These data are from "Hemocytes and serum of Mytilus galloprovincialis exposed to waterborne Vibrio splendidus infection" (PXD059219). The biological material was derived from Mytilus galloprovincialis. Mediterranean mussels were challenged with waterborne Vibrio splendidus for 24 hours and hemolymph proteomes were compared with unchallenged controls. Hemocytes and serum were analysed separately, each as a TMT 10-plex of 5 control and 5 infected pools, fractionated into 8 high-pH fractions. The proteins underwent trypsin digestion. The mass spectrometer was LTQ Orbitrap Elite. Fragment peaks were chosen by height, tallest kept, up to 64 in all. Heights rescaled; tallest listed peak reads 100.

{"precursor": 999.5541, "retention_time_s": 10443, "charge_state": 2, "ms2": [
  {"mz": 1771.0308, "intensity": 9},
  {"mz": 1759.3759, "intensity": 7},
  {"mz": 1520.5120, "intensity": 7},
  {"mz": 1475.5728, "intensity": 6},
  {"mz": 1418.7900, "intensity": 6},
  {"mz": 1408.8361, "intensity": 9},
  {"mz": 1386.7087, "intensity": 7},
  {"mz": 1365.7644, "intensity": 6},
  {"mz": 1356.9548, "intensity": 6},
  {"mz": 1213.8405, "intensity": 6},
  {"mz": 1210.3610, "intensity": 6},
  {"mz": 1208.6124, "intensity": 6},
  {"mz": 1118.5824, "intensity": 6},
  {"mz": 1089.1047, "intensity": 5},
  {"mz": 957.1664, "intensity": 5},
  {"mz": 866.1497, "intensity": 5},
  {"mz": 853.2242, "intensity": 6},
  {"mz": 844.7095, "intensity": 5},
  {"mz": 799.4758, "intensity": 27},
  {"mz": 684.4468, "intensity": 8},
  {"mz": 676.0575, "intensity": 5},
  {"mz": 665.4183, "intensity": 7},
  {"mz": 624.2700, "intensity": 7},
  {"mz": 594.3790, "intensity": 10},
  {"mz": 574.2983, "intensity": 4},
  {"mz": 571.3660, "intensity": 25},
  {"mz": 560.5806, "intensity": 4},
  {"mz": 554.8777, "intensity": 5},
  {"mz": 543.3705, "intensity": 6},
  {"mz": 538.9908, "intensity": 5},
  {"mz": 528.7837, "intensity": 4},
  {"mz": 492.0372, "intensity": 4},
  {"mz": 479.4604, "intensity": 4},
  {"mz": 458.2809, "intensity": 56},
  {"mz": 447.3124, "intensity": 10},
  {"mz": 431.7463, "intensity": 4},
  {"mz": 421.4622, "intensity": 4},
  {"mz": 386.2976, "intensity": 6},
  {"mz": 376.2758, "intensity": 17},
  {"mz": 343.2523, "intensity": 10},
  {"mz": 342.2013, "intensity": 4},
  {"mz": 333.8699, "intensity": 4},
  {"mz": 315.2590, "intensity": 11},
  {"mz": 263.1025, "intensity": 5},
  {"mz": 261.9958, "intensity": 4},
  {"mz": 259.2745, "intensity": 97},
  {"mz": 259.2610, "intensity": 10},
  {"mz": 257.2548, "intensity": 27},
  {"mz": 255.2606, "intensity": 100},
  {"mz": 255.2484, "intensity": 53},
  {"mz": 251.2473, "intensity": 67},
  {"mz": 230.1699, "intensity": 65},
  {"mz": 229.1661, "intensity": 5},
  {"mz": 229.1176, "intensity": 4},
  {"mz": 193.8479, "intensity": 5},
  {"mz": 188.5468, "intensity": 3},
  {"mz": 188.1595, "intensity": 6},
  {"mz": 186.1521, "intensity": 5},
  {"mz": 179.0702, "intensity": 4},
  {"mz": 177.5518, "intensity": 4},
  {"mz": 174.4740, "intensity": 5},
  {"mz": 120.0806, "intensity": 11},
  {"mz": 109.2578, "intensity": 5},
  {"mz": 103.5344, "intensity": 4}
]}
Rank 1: (+229.16)-IDLIDFDGNTAFAK(+229.16)
Certainty: very high, 99%
Mods: a TMT 6/10/11-plex tag on the N-terminus and a TMT 6/10/11-plex tag on K14
Error: +3.1 ppm
Cleavages seen: 10 of 13
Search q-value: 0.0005
Order not fixed by the main ion series: F6-G8, N9-T10
Assigned peaks: [(120.08, "immonium F"), (230.17, "whole tag"), (315.26, "a1"), (342.20, "int(DLI)"), (343.25, "b1"), (376.28, "y1"), (447.31, "y2"), (458.28, "b2"), (543.37, "a3"), (571.37, "b3"), (594.38, "y3"), (665.42, "y4"), (684.45, "b4"), (799.48, "b5"), (1118.58, "b8"), (1386.71, "b11-H2O")]